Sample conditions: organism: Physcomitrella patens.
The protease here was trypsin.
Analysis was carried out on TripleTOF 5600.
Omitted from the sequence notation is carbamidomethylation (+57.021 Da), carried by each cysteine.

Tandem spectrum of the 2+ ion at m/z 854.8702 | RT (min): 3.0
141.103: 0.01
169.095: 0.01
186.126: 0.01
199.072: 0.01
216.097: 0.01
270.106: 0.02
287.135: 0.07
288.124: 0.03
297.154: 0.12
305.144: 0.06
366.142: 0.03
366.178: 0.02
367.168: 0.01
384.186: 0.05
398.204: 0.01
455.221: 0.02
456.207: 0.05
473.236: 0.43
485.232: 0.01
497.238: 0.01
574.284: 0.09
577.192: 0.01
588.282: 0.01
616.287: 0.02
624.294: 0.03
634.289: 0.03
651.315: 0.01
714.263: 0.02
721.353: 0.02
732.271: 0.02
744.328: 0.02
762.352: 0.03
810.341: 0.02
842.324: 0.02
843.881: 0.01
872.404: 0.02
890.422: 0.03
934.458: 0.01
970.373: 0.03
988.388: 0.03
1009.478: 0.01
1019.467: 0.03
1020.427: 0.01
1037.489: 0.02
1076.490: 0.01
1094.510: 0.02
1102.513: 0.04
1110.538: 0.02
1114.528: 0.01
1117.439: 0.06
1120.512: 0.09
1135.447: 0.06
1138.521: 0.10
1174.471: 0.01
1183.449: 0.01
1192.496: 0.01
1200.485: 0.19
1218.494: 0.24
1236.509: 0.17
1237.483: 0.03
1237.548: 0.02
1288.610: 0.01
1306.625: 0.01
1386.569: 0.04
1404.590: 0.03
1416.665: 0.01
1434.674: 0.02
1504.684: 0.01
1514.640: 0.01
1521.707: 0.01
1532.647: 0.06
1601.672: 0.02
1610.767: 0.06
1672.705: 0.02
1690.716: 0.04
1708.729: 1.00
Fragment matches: 305.144 [y3+], 473.236 [y5+], 574.284 [y6+], 721.353 [y7+], 1114.528 [y10+], 732.271 [b6+], 988.388 [b8+], 1135.447 [b9+], 1236.509 [b10+], 1404.590 [b12+], 1532.647 [b13+], 810.341 [b14++], 287.135 [y3-H2O+], 288.124 [y3-NH3+], 455.221 [y5-H2O+], 456.207 [y5-NH3+], 1504.684 [y13-H2O+], 497.238 [b5-H3PO4+], 577.192 [b5-H2O+], 634.289 [b6-H3PO4+], 714.263 [b6-H2O+], 762.352 [b7-H3PO4+], 842.324 [b7-H2O+], 890.422 [b8-H3PO4+], 970.373 [b8-H2O+], 1037.489 [b9-H3PO4+], 1117.439 [b9-H2O+], 1138.521 [b10-H3PO4+], 1218.494 [b10-H2O+], 1306.625 [b12-H3PO4+], 1386.569 [b12-H2O+], 1434.674 [b13-H3PO4+], 1514.640 [b13-H2O+], 1521.707 [b14-H3PO4+], 1601.672 [b14-H2O+], 1708.729 [p+], 216.097 [internal QS], 297.154 [internal PAQ], 384.186 [internal PAQS], 398.204 [internal TPAQ]
Proposed peptide: EGS[+79.9663]QLHQQFTPAQSA
Assignment confidence: 99%
Chemical formula: C69H106N21O28P | Calculated mass: 1707.7254 Da | Error: +0.3 ppm | Share of listed intensity explained: 77% | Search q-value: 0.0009 | Precursor neutral mass: 1707.726 Da | Cleavage: one end was not made by the enzyme | Order not fixed by the main ion series: E1-L5, P11-A12